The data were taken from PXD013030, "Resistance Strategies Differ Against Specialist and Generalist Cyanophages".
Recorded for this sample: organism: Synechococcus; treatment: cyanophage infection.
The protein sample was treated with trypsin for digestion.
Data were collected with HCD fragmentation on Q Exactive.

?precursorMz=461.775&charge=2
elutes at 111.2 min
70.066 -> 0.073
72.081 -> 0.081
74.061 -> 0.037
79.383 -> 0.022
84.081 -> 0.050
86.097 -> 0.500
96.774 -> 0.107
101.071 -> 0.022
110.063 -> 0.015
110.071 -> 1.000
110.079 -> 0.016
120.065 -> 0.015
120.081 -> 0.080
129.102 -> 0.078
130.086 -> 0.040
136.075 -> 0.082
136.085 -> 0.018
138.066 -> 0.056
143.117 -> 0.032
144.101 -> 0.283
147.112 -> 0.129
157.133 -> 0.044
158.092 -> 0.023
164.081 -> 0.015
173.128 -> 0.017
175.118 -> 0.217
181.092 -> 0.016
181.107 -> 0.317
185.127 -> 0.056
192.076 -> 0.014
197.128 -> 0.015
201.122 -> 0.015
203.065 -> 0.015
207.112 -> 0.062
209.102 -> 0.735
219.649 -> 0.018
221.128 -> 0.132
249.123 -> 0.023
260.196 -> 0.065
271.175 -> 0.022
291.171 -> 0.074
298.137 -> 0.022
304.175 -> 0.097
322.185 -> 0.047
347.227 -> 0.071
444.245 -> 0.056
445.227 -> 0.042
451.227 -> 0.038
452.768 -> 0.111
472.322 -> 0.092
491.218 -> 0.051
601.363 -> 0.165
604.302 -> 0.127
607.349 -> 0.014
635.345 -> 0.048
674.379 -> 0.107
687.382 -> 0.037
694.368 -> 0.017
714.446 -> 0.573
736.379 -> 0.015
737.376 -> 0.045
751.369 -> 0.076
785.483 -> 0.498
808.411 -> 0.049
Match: HALELALR
Estimated probability: 60%
Next best: HAELLALR (prob. 5%); HAEIIAIR (prob. 5%)
Marked peaks (best match):
* 86.097 = immonium L/I
* 110.071 = immonium H
* 157.133 = AL-CO internal
* 158.092 = y1-NH3
* 175.118 = y1
* 181.107 = a2
* 185.127 = AL internal
* 209.102 = b2
* 271.175 = y2-NH3
* 304.175 = b3-H2O
* 322.185 = b3
* 451.227 = b4
* 452.768 = p-H2O++
* 472.322 = y4
* 601.363 = y5
* 607.349 = a6
* 635.345 = b6
* 714.446 = y6
* 785.483 = y7